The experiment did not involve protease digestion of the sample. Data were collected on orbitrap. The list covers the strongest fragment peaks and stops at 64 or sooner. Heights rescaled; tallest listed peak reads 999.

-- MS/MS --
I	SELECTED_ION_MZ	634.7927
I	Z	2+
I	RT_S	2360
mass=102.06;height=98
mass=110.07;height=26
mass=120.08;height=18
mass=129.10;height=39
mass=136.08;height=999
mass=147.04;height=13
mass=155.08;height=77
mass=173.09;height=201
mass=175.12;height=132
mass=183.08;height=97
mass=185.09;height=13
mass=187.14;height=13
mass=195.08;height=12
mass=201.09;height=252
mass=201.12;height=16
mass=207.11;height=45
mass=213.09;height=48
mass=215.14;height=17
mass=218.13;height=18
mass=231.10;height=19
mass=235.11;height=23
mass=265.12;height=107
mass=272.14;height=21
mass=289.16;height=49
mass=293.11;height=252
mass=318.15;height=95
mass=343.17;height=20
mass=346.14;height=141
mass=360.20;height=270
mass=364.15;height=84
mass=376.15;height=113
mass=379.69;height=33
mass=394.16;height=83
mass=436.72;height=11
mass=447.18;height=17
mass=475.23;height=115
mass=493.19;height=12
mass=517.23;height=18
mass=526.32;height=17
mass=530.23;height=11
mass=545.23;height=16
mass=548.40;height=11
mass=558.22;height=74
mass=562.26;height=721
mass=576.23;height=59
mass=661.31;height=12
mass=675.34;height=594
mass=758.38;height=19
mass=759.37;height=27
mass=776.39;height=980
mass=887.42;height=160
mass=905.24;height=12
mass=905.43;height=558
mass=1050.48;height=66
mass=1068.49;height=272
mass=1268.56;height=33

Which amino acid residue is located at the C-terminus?
Arginine, R.

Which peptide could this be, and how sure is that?
EAYETLSDANR
Reliability: 99%
Next best: nothing close

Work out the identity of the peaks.
136.08 [imm. Y] | 776.39 [y7] | 562.26 [y5] | 675.34 [y6] | 905.43 [y8] | 1068.49 [y9] | 360.20 [y3] | 201.09 [b2] | 293.11 [internal YE] | 173.09 [a2] | 887.42 [y8-18] | 346.14 [b3-18] | 175.12 [y1] | 475.23 [y4] | 376.15 [internal YET-18] | 265.12 [internal YE-28] | 102.06 [a1] | 183.08 [b2-18] | 364.15 [b3] | 394.16 [internal YET] | 1050.48 [y9-18] | 576.23 [b5-18] | 289.16 [y2] | 213.09 [internal ET-18] | 207.11 [internal AY-28] | 379.69 [y7-18(2+)] | 759.37 [y7-17] | 235.11 [internal AY] | 272.14 [y2-17] | 343.17 [y3-17] | 758.38 [y7-18] | 231.10 [internal ET] | 215.14 [internal TL] | 545.23 [y5-17] | 201.12 [internal LS] | 187.14 [internal TL-28] | 493.19 [b4]

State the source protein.
DnaJ homolog subfamily B member 9 (DNAJB9, Q9UBS3), residues 72 to 82.

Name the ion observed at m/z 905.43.
m/z 905.43 is due to y8, that is, the last 8 residues (ETLSDANR), charge 1+.

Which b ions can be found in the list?
b2, b3 and b4.

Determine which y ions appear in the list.
y1, y2, y3, y4, y5, y6, y7, y8 and y9.